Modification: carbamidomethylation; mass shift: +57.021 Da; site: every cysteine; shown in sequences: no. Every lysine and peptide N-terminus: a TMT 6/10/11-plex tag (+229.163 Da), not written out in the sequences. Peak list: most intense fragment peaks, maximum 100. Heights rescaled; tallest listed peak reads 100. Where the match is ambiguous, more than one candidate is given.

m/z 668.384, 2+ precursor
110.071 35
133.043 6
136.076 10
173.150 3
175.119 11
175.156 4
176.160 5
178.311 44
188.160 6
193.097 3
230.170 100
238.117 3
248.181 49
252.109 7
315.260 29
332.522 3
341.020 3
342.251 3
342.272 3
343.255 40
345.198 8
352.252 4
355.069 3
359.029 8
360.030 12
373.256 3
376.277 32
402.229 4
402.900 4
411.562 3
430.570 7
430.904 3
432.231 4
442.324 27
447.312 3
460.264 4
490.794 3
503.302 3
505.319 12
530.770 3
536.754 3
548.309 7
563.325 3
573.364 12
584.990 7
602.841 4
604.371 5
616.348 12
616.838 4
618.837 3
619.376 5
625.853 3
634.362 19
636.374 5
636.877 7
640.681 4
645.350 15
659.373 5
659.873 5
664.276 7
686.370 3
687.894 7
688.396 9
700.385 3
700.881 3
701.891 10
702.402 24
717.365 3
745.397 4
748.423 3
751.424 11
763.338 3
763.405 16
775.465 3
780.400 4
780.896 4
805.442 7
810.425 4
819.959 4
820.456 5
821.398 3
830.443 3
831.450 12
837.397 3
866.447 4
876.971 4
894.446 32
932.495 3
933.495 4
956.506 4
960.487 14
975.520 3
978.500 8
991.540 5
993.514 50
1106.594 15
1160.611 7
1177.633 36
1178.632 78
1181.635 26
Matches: {"IVMEEEK": "very strong"}
Molecular formula: C53[13C]8H104N10[15N]2O18S | Explained intensity: 41% | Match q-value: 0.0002
Peak identities:
mz,ion
230.17,tag ion
315.26,a1
343.26,b1
376.28,y1
442.32,b2
505.32,y2
573.36,b3
616.35,y3-18
634.36,y3
659.37,precursor-18^2
659.87,precursor-17^2
702.40,b4
745.40,y4-18
763.41,y4
831.45,b5
894.45,y5
932.50,a6
933.50,a6 iso1
960.49,b6
993.51,y6

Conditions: Source species: Arabidopsis thaliana. Experimental condition: strain: Col-4; material: seedlings; genotype: wild type; medium: half-strength Murashige and Skoog, 1% sucrose, agar; fraction: 5. Digestion of the proteins employed trypsin. Setup: Orbitrap Fusion Lumos, HCD.